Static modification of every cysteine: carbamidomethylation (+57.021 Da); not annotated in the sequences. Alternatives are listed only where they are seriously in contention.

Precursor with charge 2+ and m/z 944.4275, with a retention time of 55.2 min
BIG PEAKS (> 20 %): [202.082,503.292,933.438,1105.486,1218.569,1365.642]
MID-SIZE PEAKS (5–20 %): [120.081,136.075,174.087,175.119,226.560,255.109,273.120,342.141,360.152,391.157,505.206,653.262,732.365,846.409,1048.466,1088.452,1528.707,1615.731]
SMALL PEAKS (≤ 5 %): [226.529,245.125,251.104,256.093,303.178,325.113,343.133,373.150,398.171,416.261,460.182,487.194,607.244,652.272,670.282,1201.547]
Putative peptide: NSASYFLGDSNNDSLQR, probability 0.99
PTMs: none; Calculated monoisotopic mass: 1886.8395 Da; Precursor mass error: +0.5 ppm; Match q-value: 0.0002; Order taken from the database: N1-S2, N12-D13
Ions assigned:
* 120.081 = Imm-F
* 136.075 = Imm-Y
* 174.087 = a2
* 175.119 = y1
* 202.082 = b2
* 245.125 = a3
* 251.104 = int(SY)
* 255.109 = b3-H2O
* 256.093 = b3-NH3
* 273.120 = b3
* 303.178 = y2
* 342.141 = b4-H2O
* 360.152 = b4
* 398.171 = int(SYF)
* 416.261 = y3
* 503.292 = y4
* 505.206 = b5-H2O
* 652.272 = b6-H2O
* 653.262 = b6-NH3
* 670.282 = b6
* 732.365 = y6
* 846.409 = y7
* 933.438 = y8
* 1048.466 = y9
* 1088.452 = y10-NH3
* 1105.486 = y10
* 1201.547 = y11-NH3
* 1218.569 = y11
* 1365.642 = y12
* 1528.707 = y13
* 1615.731 = y14

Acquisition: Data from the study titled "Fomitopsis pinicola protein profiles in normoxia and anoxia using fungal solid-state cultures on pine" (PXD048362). Organism of origin: Fomitopsis pinicola. enzyme=trypsin. The instrument used was Orbitrap Exploris 480.